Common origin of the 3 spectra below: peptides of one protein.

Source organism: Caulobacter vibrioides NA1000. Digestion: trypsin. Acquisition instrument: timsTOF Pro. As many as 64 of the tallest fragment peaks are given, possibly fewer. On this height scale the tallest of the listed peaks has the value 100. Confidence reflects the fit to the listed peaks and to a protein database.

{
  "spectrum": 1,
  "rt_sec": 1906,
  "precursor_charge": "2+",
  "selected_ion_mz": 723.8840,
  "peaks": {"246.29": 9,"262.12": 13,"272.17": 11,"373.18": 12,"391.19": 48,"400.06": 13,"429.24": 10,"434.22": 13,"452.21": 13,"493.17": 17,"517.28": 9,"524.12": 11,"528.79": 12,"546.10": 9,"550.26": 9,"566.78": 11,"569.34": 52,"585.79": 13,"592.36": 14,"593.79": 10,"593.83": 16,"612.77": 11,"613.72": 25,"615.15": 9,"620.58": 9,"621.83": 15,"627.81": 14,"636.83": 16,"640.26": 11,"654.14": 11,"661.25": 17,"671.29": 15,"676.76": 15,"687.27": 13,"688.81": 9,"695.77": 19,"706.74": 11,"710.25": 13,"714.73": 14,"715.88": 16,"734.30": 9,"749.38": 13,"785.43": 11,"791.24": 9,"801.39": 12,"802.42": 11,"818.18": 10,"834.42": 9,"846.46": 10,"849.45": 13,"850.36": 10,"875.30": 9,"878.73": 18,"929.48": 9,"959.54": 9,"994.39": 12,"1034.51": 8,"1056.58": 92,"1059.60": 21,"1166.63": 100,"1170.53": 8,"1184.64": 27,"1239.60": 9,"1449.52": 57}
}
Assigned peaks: y2 at 272.17 | y5 at 569.34 | y8 at 959.54 | y9 at 1056.58 | y9^2 at 528.79 | y10 at 1184.64 | b3 at 391.19 | y10-H2O at 1166.63 | b3-H2O at 373.18
Best candidate: YVQPINYPTVPR
Confidence in the match: 0.99

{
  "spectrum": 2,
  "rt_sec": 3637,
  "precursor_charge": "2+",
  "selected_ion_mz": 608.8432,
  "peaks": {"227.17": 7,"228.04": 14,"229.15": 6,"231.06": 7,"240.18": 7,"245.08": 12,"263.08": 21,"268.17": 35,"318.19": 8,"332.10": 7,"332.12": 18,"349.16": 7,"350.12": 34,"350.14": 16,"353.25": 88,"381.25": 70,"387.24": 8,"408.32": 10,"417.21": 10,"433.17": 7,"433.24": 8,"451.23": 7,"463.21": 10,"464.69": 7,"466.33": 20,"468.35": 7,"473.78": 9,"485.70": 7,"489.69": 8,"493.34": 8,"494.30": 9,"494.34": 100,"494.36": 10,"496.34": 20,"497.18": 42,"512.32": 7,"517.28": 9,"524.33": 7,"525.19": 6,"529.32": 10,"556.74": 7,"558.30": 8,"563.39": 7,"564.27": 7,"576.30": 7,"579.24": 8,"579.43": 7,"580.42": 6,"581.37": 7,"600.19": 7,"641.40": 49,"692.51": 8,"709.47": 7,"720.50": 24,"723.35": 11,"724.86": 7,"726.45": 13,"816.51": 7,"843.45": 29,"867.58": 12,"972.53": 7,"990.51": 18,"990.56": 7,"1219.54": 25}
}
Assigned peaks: y3 at 350.12 | y4 at 497.18 | y6 at 723.35 | y9 at 990.51 | b2 at 227.17 | b4 at 381.25 | b7 at 720.50 | y2-H2O at 245.08 | y3-H2O at 332.10 | a4 at 353.25 | LPG internal at 268.17 | IFSD internal at 463.21 | PGLIIF internal at 641.40
Best candidate: ILPGLIIFSDE
Confidence in the match: 0.99

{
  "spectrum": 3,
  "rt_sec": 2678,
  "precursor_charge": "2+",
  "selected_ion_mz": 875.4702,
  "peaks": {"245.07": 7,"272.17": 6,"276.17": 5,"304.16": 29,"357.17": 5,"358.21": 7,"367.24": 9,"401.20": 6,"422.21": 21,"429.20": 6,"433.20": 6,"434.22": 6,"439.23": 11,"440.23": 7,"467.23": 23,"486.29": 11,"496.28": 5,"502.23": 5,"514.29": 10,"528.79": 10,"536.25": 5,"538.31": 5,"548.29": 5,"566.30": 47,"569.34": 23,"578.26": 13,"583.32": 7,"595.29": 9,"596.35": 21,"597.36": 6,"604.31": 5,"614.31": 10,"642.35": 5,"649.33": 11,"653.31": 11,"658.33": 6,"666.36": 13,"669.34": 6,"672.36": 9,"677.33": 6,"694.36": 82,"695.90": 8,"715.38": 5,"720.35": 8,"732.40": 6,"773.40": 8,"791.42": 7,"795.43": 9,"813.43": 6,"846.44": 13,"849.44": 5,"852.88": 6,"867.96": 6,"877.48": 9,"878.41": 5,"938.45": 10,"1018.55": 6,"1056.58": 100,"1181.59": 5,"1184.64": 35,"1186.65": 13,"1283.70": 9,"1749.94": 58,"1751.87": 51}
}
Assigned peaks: y2 at 272.17 | y5 at 569.34 | y6 at 732.40 | y7 at 846.44 | y9 at 1056.58 | y9^2 at 528.79 | y10 at 1184.64 | y11 at 1283.70 | y11^2 at 642.35 | b3 at 304.16 | b4 at 467.23 | b5 at 566.30 | b6 at 694.36 | b7 at 791.42 | b9 at 1018.55 | b10 at 1181.59 | y6-NH3 at 715.38 | b5-H2O at 548.29 | b6-NH3 at 677.33 | b7-H2O at 773.40 | a3 at 276.17 | a4 at 439.23 | a6 at 666.36
Best candidate: FGVYVQPINYPTVPR
Confidence in the match: 0.99

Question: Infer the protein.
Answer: 5-aminolevulinate synthase (CCNA_01417, A0A0H3C6H4).

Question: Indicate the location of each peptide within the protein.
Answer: ILPGLIIFSDE (129-139), FGVYVQPINYPTVPR (352-366), YVQPINYPTVPR (355-366).

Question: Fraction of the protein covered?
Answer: 26 of 408 residues; coverage 6%.